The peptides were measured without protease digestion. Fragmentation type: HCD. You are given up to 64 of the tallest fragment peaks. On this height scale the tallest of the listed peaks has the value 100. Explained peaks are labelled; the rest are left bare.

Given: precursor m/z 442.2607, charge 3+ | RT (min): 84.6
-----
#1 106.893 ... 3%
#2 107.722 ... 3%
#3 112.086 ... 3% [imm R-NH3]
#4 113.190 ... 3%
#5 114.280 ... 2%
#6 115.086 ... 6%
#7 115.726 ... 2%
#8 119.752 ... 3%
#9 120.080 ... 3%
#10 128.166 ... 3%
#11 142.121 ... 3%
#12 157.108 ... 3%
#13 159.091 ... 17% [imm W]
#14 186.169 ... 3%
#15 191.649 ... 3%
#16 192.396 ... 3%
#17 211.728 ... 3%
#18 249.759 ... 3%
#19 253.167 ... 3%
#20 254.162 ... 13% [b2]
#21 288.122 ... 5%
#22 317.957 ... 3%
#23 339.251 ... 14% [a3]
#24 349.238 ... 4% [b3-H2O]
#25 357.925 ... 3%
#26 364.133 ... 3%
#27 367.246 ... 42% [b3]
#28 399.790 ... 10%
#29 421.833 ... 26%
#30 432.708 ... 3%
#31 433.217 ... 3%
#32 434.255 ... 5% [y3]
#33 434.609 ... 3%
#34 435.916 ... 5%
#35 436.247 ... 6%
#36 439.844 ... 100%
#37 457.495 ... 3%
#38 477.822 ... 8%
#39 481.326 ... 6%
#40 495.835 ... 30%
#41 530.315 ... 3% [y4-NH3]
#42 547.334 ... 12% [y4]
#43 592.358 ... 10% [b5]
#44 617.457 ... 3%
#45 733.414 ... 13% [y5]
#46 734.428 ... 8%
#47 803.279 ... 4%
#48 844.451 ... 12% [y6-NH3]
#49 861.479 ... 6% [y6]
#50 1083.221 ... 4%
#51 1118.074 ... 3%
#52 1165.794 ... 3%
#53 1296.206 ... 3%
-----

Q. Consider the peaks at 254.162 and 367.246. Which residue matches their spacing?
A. That is a gap of 113.084, so it matches leucine or isoleucine (L/I) (residue mass 113.084).

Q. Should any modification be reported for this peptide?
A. No, there is none to report.

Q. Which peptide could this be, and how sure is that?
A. RPIPQWIRMK
Probability correct: 99%
Runners-up: none in contention